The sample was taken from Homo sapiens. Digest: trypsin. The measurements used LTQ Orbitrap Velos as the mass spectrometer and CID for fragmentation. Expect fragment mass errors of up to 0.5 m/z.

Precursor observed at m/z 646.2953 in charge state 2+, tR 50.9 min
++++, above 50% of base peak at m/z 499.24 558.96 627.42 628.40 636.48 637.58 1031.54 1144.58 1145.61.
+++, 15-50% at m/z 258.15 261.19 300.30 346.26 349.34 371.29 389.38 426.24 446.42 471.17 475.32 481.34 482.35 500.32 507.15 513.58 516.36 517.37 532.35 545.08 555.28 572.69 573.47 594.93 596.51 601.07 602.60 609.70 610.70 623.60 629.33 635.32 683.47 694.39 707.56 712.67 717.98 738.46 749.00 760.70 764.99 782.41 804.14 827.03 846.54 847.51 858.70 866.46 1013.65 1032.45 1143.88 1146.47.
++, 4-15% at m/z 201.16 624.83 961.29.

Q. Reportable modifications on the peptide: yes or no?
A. Negative.

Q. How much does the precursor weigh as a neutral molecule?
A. The neutral mass is 1290.576 Da, from (m/z − 1.00728) × 2.

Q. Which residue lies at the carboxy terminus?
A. Glutamate [E].

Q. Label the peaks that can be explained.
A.
y3 389.38
y4 446.42
y5 609.70
y7 866.46
b3 426.24
b4 555.28
b5 683.47
b6 846.54
b8 1031.54
b9 1144.58
y2 or b2-H2O 261.19
y8 or b8-H2O 1013.65
b8 isotope 1032.45

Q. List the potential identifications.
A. DYFEQYGKIE
Certainty: confident

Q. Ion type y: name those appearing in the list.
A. y3, y4, y5 and y7.

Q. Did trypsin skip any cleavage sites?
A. Missed after K8; count 1.

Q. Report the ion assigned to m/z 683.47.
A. The signal at m/z 683.47 is annotated b5: the first 5 residues (DYFEQ), charge 1+.